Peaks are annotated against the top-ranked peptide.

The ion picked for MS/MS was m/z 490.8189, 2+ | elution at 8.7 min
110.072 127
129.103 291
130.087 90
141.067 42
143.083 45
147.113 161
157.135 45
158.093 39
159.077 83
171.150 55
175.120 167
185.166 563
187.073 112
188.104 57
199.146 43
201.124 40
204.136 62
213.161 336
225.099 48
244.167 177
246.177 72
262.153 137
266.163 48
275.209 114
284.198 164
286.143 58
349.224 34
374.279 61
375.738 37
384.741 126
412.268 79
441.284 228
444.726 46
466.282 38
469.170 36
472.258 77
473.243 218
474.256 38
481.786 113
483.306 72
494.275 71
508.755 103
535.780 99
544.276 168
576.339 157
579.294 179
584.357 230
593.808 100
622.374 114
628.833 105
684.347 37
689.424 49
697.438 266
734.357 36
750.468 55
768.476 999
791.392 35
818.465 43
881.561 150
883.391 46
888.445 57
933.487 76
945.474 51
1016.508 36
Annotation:
- 768.476: y7
- 185.166: a2
- 213.161: b2
- 129.103: y1-H2O
- 697.438: y6
- 584.357: y5
- 441.284: y8²⁺
- 284.198: b3
- 147.113: y1
- 881.561: y8
- 110.072: imm(H)
- 384.741: y7²⁺
- 275.209: y2
- 130.087: y1-NH3
- 412.268: y3
- 483.306: y4
- 750.468: y7-H2O
- 266.163: HK internal
- 466.282: y4-NH3
- 375.738: y7-H2O²⁺
- 349.224: y6²⁺
Shortlist:
#1 VLALTAHKK 99%
Modifications: none
Chemical formula: C45H81N13O11
Calculated monoisotopic mass: 979.6179 Da
Error: +5.5 ppm
Matched intensity: 55%
Cleavages seen: 8 of 8
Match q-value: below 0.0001
Residues the ladder does not order: none
Looks chimeric with: GEVVAAGPGKTADDGK (3+), giving b2 187.073, y2 204.136, b3 286.143, y8 791.392, y9 888.445, y10 945.474, y11 1016.508

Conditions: Species in the dataset: Nitratidesulfovibrio vulgaris str. Hildenborough and Methanococcus maripaludis S2. Sample details: material: whole cells; medium: CCMA medium, anaerobic, 37 °C; time: stationary phase. The digesting enzyme was trypsin. Note that the data were acquired on Orbitrap Exploris 480 with HCD fragmentation.